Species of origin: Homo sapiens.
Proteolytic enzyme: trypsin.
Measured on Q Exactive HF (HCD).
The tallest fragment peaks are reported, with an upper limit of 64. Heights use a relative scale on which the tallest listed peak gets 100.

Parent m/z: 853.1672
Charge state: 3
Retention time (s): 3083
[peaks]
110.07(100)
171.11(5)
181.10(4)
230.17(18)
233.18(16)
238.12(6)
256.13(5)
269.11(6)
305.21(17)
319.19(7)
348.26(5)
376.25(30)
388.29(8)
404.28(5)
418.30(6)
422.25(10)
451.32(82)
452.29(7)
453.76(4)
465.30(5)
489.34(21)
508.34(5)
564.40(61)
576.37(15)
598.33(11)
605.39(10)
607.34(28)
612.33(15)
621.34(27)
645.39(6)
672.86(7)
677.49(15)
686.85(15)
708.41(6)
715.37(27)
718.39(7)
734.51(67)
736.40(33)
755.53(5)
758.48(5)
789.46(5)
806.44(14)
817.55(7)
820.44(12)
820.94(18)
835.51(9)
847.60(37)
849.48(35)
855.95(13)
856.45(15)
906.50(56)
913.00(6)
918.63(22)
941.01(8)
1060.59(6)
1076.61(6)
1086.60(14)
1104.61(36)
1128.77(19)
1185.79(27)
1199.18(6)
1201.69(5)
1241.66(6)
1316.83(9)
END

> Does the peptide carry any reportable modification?
Yes, namely a TMTpro tag on the N-terminus, carbamidomethylation on C4 and a TMTpro tag on K19.

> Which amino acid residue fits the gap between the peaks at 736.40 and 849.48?
Observed 113.08, residue mass 113.08, matched to leucine or isoleucine (L/I).

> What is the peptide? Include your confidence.
1. [TMTpro]-ALSC[Carbamidomethyl]LGPTHMGPLALGILK[TMTpro] [99%]

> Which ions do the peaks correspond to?
451.32 is y1; 564.40 is y2; 677.49 is y3; 734.51 is y4; 847.60 is y5; 918.63 is y6; 1128.77 is y8; 1185.79 is y9; 1316.83 is y10; 376.25 is b1; 489.34 is b2; 576.37 is b3; 736.40 is b4; 849.48 is b5; 906.50 is b6; 1104.61 is b8; 1241.66 is b9; 621.34 is b9++; 686.85 is b10++; 715.37 is b11++; 820.44 is b13++; 855.95 is b14++; 941.01 is b16++; 718.39 is b4-H2O; 1086.60 is b8-H2O; 612.33 is b9-H2O++; 348.26 is a1; 708.41 is a4; 1076.61 is a8; 171.11 is internal-LG; 238.12 is internal-GPT-H2O; 256.13 is internal-GPT; 269.11 is internal-HM; 452.29 is internal-PLALG; 110.07 is Imm-H; 305.21 is tag ion; 820.94 is b13++ isotope; 856.45 is b14++ isotope